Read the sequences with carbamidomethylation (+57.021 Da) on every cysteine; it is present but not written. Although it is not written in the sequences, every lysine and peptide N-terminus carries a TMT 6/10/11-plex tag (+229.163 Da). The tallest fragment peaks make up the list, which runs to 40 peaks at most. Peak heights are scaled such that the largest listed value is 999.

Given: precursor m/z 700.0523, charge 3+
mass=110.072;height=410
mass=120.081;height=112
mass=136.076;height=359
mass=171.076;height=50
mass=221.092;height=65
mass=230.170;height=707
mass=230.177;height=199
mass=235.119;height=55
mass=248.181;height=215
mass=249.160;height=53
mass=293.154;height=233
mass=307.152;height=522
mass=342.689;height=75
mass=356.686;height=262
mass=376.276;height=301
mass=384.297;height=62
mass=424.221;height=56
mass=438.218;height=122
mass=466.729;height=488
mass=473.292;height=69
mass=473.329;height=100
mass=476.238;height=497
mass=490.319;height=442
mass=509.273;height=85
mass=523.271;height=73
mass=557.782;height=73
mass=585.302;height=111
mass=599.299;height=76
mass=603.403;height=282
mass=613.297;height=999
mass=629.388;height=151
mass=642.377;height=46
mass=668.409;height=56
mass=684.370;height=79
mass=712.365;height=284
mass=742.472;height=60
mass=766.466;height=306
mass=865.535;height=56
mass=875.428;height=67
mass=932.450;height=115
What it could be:
1. MDHVYGLSTVYLNK - confident, 99%
Modified residues: only the fixed ones; Elemental formula: C90[13C]8H154N20[15N]2O26S; Theoretical neutral mass: 2097.1334 Da; Intensity explained: 80%; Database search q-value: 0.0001; Source protein: Microtubule-actin cross-linking factor 1, isoforms 1/2/3/4/5 (MACF1, Q9UPN3); Residues: 1142-1155; Organism: Homo sapiens; Measured neutral mass: 2097.135 Da; Stretches of unproven order: M1-D2, S8-T9
Peak labels:
- b3, 613.297
- tag ion, 230.170
- b3(2+), 307.152
- b2, 476.238
- b6(2+), 466.729
- y2, 490.319
- Imm-H, 110.072
- Imm-Y, 136.076
- y4, 766.466
- y1, 376.276
- b4, 712.365
- y3, 603.403
- b4(2+), 356.686
- b5(2+), 438.218
- b6, 932.450
- a3, 585.302
- a4, 684.370
- b7(2+), 523.271
- b8-H2O(2+), 557.782
- y2-NH3, 473.292
- b5, 875.428
- internal YG, 221.092
- y5, 865.535

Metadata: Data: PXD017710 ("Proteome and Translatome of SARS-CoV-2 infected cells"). Sample from Homo sapiens. Conditions of this sample: run type: fraction series; material: cells; fraction: 8. Protease used: trypsin. Precursors were fragmented using HCD; instrument: Q Exactive HF.